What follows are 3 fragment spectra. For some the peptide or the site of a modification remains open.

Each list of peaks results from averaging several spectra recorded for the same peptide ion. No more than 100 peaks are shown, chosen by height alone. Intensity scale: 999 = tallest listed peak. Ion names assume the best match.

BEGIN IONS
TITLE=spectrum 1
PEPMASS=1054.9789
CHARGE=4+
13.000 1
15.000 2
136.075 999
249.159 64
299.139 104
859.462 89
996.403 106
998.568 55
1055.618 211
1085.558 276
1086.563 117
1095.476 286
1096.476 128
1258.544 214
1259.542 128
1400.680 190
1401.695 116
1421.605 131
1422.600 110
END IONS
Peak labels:
859.46	y(8)+
1085.56	y(10)+ +PE
1400.68	y(13)+ +PAM[Oxidation]
996.40	b(8)+
1095.48	b(9)+ +V
1258.54	b(10)+ +Y
1421.61	b(11)+ +Y
136.08	Y immonium
1086.56	y(10)+ isotope
1096.48	b(9)+ isotope
1259.54	b(10)+ isotope
1401.70	y(13)+ isotope
1422.60	b(11)+ isotope
Candidates:
#1 M[Oxidation]YGEKQENVYYYITTLNENYHM[Oxidation]PAM[Oxidation]PEGAEEGIRK (tentative, 60%)

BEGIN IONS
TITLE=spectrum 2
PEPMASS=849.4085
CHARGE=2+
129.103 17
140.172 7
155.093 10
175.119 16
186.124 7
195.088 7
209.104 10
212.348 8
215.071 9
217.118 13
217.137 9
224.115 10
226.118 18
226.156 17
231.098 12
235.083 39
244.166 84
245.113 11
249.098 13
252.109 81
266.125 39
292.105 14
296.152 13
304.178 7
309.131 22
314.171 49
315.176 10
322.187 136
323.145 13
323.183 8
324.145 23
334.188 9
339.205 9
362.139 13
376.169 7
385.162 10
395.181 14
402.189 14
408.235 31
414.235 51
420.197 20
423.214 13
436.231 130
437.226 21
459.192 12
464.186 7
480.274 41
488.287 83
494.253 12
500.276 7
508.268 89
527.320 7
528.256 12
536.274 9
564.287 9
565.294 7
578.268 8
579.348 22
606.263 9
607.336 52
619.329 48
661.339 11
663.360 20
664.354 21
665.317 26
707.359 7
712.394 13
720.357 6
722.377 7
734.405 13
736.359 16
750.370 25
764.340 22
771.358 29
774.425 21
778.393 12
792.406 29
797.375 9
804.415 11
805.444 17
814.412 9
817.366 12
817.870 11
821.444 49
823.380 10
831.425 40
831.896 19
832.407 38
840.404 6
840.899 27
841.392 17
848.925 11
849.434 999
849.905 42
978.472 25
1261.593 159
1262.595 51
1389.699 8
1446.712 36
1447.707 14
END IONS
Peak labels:
175.12	y(1)+ +R
536.27	y(4)+ +MMV
665.32	y(5)+ +E
778.39	y(6)+ +L
978.47	y(8)+ +AE
1261.59	y(11)+ +PAD
1389.70	y(12)+ +K
1446.71	y(13)+ +G
792.41	y(14)++ +H
252.11	b(2)+ +NH
309.13	b(3)+ +G
437.23	b(4)+ +K
720.36	b(7)+ +PAD
235.08	b(2)-NH3+
292.11	b(3)-NH3+
420.20	b(4)-NH3+
224.12	a(2)+
840.40	prec-H2O++
840.90	prec-NH3++
314.17	int(AEL)
323.18	int(HGK)
315.18	int(AEL) isotope
841.39	prec-NH3++ isotope
1262.60	y(11)+ isotope
1447.71	y(13)+ isotope
Candidates:
#1 NHGKPADAELEMMVR (firm, 99%)

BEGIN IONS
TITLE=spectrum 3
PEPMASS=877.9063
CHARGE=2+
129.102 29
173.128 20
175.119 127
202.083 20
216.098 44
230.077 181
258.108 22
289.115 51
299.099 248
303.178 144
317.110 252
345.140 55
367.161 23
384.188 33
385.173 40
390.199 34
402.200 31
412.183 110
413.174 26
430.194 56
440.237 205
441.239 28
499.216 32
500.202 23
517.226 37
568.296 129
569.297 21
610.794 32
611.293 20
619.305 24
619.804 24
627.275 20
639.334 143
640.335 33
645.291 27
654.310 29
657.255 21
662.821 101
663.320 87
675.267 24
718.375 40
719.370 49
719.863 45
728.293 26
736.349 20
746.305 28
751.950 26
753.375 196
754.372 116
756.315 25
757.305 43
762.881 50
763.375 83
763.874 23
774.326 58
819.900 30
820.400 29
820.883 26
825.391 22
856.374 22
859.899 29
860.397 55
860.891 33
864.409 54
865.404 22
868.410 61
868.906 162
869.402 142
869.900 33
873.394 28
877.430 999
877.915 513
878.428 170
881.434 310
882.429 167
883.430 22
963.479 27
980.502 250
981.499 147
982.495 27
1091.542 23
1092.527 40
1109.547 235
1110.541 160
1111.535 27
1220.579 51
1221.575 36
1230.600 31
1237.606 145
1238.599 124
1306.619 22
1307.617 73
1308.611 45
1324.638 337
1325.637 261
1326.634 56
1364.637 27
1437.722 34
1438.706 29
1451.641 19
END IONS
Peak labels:
175.12	y(1)+ +R
303.18	y(2)+ +Q
440.24	y(3)+ +H
568.30	y(4)+ +Q
639.33	y(5)+ +A
753.38	y(6)+ +N
881.43	y(7)+ +Q
980.50	y(8)+ +V
1109.55	y(9)+ +E
1237.61	y(10)+ +Q
619.31	y(10)++
1324.64	y(11)+ +S
662.82	y(11)++
1437.72	y(12)+ +L
719.37	y(12)++
762.88	y(13)++ +S
736.35	y(6)-NH3+
864.41	y(7)-NH3+
963.48	y(8)-NH3+
1091.54	y(9)-H2O+
1092.53	y(9)-NH3+
1220.58	y(10)-NH3+
610.79	y(10)-NH3++
1306.62	y(11)-H2O+
1307.62	y(11)-NH3+
654.31	y(11)-NH3++
500.20	b(5)-H2O+
757.31	b(7)-H2O+
856.37	b(8)-H2O+
868.91	prec-H2O++
877.92	prec++
216.10	int(SQ)
258.11	int(QE)
345.14	int(SQE)
441.24	y(3)+ isotope
569.30	y(4)+ isotope
611.29	y(10)-NH3++ isotope
619.80	y(10)++ isotope
640.34	y(5)+ isotope
663.32	y(11)++ isotope
719.86	y(12)++ isotope
754.37	y(6)+ isotope
763.38	y(13)++ isotope
763.87	y(13)++ 2nd isotope
865.40	y(7)-NH3+ isotope
869.40	prec-H2O++ isotope
869.90	prec-H2O++ 2nd isotope
878.43	prec++ isotope
882.43	y(7)+ isotope
883.43	y(7)+ 2nd isotope
981.50	y(8)+ isotope
982.50	y(8)+ 2nd isotope
1110.54	y(9)+ isotope
1111.54	y(9)+ 2nd isotope
1221.58	y(10)-NH3+ isotope
1238.60	y(10)+ isotope
1308.61	y(11)-NH3+ isotope
1325.64	y(11)+ isotope
1326.63	y(11)+ 2nd isotope
1438.71	y(12)+ isotope
Candidates:
#1 N[Deamidated]N[Deamidated]SLSQEVQNAQHQR (firm, 98%)

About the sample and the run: In terms of species, the sample is from Escherichia coli. Note that fragmentation was by HCD.